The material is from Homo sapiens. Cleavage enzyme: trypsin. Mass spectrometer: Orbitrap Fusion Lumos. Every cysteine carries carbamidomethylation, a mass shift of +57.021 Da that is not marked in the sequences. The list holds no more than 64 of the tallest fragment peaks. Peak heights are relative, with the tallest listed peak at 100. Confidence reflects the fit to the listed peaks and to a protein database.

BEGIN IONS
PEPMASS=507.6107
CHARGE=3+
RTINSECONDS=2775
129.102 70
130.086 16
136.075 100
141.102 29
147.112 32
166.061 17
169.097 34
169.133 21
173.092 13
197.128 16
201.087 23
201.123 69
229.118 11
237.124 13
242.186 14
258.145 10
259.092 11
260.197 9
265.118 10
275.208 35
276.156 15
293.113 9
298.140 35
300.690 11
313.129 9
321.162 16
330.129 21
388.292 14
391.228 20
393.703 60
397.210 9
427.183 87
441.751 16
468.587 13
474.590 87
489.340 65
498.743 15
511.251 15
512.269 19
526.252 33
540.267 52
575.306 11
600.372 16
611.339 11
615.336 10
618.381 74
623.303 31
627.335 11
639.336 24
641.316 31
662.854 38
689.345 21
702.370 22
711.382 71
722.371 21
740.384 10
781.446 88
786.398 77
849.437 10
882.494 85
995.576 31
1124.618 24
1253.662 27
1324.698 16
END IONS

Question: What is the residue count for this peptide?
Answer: Residue count: 13.

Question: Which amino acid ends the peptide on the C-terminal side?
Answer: K, that is, lysine.

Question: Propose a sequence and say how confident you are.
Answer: VPAEEITYETLKK 99%

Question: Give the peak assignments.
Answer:
ion	m/z
Y immonium	136.075
y(6)	781.446
internal PAEE	427.183
y(12)(3+)	474.590
y(7)	882.494
y(5)	618.381
y(12)(2+)	711.382
y(1)-H2O	129.102
y(4)	489.340
internal PAEEI	540.267
y(11)(2+)	662.854
internal PAE	298.140
y(2)	275.208
internal PA	169.097
b(5)	526.252
y(1)	147.112
internal PAEEIT	641.316
y(8)	995.576
internal PA-CO	141.102
y(10)	1253.662
y(9)	1124.618
b(6)	639.336
internal AE	201.087
y(12)-H2O(2+)	702.370
internal AEE	330.129
a(2)	169.133
b(7)-H2O	722.371
y(6)(2+)	391.228
y(7)(2+)	441.751
b(2)	197.128
y(11)	1324.698
y(5)-H2O	600.372
y(1)-NH3	130.086
y(3)	388.292
internal LK	242.186
internal AE-CO	173.092
internal TY-CO	237.124
y(5)-H2O(2+)	300.690
a(6)	611.339
y(10)(2+)	627.335
internal EE	259.092
internal TY	265.118
b(7)	740.384
b(4)	397.210
internal YE	293.113